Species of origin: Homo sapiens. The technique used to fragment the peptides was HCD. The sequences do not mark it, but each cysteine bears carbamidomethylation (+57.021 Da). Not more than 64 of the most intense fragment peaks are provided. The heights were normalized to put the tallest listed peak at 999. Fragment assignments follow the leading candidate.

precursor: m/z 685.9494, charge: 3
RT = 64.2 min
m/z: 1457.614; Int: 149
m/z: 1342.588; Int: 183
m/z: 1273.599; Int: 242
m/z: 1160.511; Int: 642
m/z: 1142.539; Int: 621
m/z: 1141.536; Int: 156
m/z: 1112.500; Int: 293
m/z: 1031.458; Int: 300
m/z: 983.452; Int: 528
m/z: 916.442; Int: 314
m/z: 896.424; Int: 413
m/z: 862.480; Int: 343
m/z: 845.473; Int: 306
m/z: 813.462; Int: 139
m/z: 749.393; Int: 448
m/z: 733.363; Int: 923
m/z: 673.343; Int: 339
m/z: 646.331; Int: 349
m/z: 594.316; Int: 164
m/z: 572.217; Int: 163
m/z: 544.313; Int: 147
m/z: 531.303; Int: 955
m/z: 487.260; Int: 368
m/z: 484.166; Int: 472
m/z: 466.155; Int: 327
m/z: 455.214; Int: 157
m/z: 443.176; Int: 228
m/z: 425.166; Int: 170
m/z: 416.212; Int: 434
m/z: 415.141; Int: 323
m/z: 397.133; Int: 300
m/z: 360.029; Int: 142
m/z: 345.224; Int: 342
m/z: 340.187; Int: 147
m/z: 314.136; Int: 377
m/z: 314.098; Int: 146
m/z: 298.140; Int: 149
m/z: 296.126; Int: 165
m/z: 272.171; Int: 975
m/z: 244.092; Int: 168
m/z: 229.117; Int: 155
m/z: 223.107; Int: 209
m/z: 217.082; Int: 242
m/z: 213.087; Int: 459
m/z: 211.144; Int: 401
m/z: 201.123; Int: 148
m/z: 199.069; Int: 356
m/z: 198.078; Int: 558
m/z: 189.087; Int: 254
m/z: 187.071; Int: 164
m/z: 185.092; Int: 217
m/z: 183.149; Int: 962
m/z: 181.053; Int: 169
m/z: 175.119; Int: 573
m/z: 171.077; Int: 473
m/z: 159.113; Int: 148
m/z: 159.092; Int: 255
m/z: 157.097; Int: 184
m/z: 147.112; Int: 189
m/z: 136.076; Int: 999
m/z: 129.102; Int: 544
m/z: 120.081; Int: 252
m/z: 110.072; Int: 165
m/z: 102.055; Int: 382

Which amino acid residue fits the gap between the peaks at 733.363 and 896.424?
They sit 163.061 apart, and that matches tyrosine (Y) (residue mass 163.063).

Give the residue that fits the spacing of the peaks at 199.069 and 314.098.
Spacing 115.029 -> aspartate (D), residue mass 115.027.

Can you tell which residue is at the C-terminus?
R, arginine.

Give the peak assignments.
mz,ion
102.055,imm(E)
136.076,imm(Y)
159.092,imm(W)
171.077,a2
175.119,y1
199.069,b2
296.126,int PDT-H2O
314.098,b3
314.136,int PDT
345.224,y3
397.133,b4-H2O
415.141,b4
443.176,int PDTE
484.166,b5-H2O
531.303,y4
572.217,int PDTEE
646.331,y5
733.363,y6
896.424,y7
983.452,y8
1112.500,y9
1342.588,y11
1457.614,y12

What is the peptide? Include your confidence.
[-17.0265]-QSDTSPDTEESYSDWGLR
Posterior probability: 0.99

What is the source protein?
Group XIIB secretory phospholipase A2-like protein (PLA2G12B, Q9BX93), residues 20 to 37.